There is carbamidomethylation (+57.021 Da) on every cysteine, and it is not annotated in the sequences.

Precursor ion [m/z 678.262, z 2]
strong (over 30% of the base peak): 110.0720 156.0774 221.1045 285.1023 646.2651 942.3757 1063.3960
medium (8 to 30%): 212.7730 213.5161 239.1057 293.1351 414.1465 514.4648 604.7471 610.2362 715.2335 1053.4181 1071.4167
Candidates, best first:
1. M[Oxidation]HEGDEGPGHHH (0.99)
Modified residues: oxidation on M1; Theoretical neutral mass: 1354.5109 Da; Organism: Homo sapiens; Measured neutral mass: 1354.509 Da; Order not fixed by the main ion series: G4-E6, G7-H10
Identified fragments: 110.0720 = imm H, 156.0774 = y1+, 221.1045 = b2-CH4SO+, 285.1023 = b2+, 293.1351 = y2+, 414.1465 = b3+, 604.7471 = y11++, 646.2651 = precursor-CH4SO++, 715.2335 = b6+, 942.3757 = y9+, 1053.4181 = y10-H2O+, 1063.3960 = b10+, 1071.4167 = y10+

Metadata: The biological source of the sample is Homo sapiens. The protease used was trypsin. Instrument of acquisition: Q Exactive.